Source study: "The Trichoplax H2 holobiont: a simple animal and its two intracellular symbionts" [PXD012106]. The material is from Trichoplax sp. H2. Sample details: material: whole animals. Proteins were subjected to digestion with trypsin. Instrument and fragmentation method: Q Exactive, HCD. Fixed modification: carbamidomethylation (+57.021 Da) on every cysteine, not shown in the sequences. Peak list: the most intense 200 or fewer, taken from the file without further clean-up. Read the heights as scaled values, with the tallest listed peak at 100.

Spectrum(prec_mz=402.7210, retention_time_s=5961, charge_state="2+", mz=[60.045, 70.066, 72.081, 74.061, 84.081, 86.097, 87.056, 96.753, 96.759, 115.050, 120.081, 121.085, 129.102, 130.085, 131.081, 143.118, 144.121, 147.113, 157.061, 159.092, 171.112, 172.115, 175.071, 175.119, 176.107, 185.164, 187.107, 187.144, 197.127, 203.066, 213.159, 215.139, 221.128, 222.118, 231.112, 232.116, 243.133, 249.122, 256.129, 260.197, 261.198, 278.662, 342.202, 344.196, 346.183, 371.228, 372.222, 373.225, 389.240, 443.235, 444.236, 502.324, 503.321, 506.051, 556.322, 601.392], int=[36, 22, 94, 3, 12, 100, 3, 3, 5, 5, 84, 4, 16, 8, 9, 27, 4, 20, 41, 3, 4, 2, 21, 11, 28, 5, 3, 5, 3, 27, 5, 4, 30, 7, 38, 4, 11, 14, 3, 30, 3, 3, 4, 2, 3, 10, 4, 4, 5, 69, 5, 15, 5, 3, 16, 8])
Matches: {"FTLPNGR": 0.90}
Formula: C36H57N11O10; Monoisotopic mass: 803.4290 Da; Precursor error: -1.9 ppm; Share of listed intensity explained: 47%; Backbone bonds with an ion: 4 of 6; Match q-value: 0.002; Protein match: Adenosylhomocysteinase (TRIADDRAFT_63278, B3RVD8); Location: 328-334
Annotated peaks:
86.097  Imm-L/I
120.081  Imm-F
443.235  y4
231.112  b2-H2O
221.128  a2
70.066  Imm-P
556.322  y5
249.122  b2
175.119  y1
222.118  y4^2
187.144  internal-TL-CO
444.236  y4 iso1
215.139  internal-TL
232.116  b2-H2O iso1
121.085  Imm-F iso1
197.127  internal-TL-H2O
278.662  y5^2
346.183  y3
87.056  Imm-N
74.061  Imm-T
344.196  b3-H2O